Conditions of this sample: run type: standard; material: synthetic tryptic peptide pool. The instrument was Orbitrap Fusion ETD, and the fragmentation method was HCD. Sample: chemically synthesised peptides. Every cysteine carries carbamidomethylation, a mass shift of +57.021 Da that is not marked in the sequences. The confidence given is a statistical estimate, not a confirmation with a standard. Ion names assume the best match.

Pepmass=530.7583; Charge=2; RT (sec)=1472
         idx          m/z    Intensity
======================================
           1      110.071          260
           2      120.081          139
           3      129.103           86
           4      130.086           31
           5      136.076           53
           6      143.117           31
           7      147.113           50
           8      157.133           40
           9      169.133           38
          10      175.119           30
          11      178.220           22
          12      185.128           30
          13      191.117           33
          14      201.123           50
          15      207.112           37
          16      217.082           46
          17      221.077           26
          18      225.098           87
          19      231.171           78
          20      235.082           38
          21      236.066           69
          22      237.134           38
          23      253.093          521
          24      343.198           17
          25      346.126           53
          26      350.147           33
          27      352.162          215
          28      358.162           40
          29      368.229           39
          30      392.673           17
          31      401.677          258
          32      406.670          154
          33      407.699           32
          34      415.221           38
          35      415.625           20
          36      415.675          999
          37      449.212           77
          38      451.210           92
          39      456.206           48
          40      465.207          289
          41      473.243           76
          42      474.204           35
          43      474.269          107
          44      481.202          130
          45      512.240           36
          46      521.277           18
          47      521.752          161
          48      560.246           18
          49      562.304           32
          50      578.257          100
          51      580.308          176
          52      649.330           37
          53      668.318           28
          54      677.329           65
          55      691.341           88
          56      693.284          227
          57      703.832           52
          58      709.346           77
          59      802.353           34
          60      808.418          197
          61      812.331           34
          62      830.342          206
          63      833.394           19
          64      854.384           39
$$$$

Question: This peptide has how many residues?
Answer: It contains 9 residues.

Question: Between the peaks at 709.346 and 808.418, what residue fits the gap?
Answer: Measured gap 99.072 versus residue mass 99.068: a match to valine (V).

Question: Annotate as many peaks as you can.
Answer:
- imm. H, 110.071
- a2, 225.098
- y2, 231.171
- b2-H2O, 235.082
- int HV, 237.134
- b2, 253.093
- int PDH, 350.147
- b3, 352.162
- y3, 368.229
- b7-H2O++, 406.670
- b7++, 415.675
- int PDHV, 449.212
- b8-H2O++, 456.206
- b8++, 465.207
- y8++, 473.243
- b4, 481.202
- p-H2O++, 521.752
- b5-H2O, 560.246
- b5, 578.257
- y5, 580.308
- y6-H2O, 691.341
- b6, 693.284
- y6, 709.346
- a7, 802.353
- y7, 808.418
- b7-H2O, 812.331
- b7, 830.342

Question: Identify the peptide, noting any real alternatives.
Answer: DHVEPDHVL, 0.99

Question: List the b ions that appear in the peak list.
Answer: b2, b3, b4, b5, b6, b7 and b8.

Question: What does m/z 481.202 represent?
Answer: What appears at m/z 481.202 is b4, namely the first 4 residues (DHVE), charge 1+.

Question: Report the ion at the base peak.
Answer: The peak at m/z 415.675 comes from b7++, that is, the first 7 residues (DHVEPDH), charge 2+.